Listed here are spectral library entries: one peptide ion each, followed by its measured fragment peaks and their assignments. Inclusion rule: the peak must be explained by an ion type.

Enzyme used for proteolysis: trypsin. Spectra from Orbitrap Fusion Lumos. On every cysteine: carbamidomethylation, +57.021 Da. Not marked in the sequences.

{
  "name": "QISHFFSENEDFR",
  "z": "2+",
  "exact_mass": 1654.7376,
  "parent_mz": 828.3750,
  "peak_list": [[110.071, 28, "imm H"], [158.092, 5, "y1-NH3"], [175.119, 25, "y1"], [197.104, 13, "int(SH-CO)"], [201.123, 15, "int(IS)"], [214.155, 21, "a2"], [224.140, 7, "b2-H2O"], [225.098, 20, "int(SH)"], [235.107, 7, "int(FS)"], [257.139, 9, "int(HF-CO)"], [263.102, 11, "int(DF)"], [285.134, 6, "int(HF)"], [305.160, 4, "y2-NH3"], [311.173, 8, "b3-H2O"], [322.187, 100, "y2"], [372.166, 10, "int(SHF)"], [437.213, 4, "y3"], [449.214, 25, "b4-NH3"], [466.242, 4, "b4"], [596.283, 13, "b5-NH3"], [680.298, 10, "y5"], [896.371, 37, "y7"], [1043.438, 82, "y8"], [1190.508, 78, "y9"], [1317.544, 11, "b11-NH3"], [1327.565, 12, "y10"], [1414.590, 9, "y11"]]
}
Conf.: very high, 99%

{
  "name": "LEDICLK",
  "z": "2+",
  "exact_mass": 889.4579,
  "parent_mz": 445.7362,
  "peak_list": [[102.055, 9, "imm E"], [129.102, 10, "y1-H2O"], [130.086, 4, "y1-NH3"], [133.043, 23, "imm C(cam)"], [147.113, 13, "y1"], [201.123, 8, "int(DI-CO)"], [215.139, 77, "a2"], [229.118, 6, "int(DI)"], [242.185, 3, "y2-H2O"], [243.133, 20, "b2"], [245.076, 8, "int(ED)"], [246.124, 12, "int(IC-CO)"], [260.196, 25, "y2"], [274.121, 13, "int(IC)"], [340.147, 2, "b3-H2O"], [358.161, 16, "b3"], [387.207, 2, "int(ICL)"], [389.148, 35, "int(DIC)"], [403.202, 3, "y3-NH3"], [420.227, 57, "y3"], [518.192, 15, "int(EDIC)"], [533.310, 37, "y4"], [648.337, 100, "y5"], [759.367, 20, "y6-H2O"], [777.381, 83, "y6"]]
}
Conf.: very high, 99%

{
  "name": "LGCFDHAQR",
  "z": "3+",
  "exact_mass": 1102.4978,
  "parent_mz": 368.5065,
  "peak_list": [[101.071, 9, "imm Q"], [110.071, 17, "imm H"], [112.087, 2, "imm R-NH3"], [120.081, 20, "imm F"], [133.043, 9, "imm C(cam)"], [143.118, 5, "a2"], [158.092, 3, "y1-NH3"], [171.113, 5, "b2"], [175.119, 22, "y1"], [190.064, 10, "int(GC-CO)"], [200.102, 3, "int(AQ)"], [209.103, 5, "int(HA)"], [218.059, 25, "int(GC)"], [225.098, 2, "int(DH-CO)"], [253.092, 6, "int(DH)"], [280.111, 16, "int(CF-CO)"], [286.150, 4, "y2-NH3"], [303.177, 15, "y2"], [308.106, 2, "int(CF)"], [324.129, 4, "int(DHA)"], [337.161, 2, "int(HAQ)"], [357.187, 3, "y3-NH3"], [374.214, 42, "y3"], [400.161, 8, "int(FDH)"], [423.132, 5, "int(CFD)"], [452.187, 2, "int(DHAQ)"], [458.195, 3, "y7-H2O++"], [471.197, 3, "int(FDHA)"], [494.244, 7, "y4-NH3"], [511.272, 100, "y4"], [608.288, 7, "y5-H2O"], [609.274, 4, "y5-NH3"], [626.299, 48, "y5"], [755.352, 11, "y6-H2O"], [773.368, 55, "y6"], [916.375, 10, "y7-NH3"], [933.402, 10, "y7"], [990.418, 11, "y8"]]
}
Conf.: very high, 99%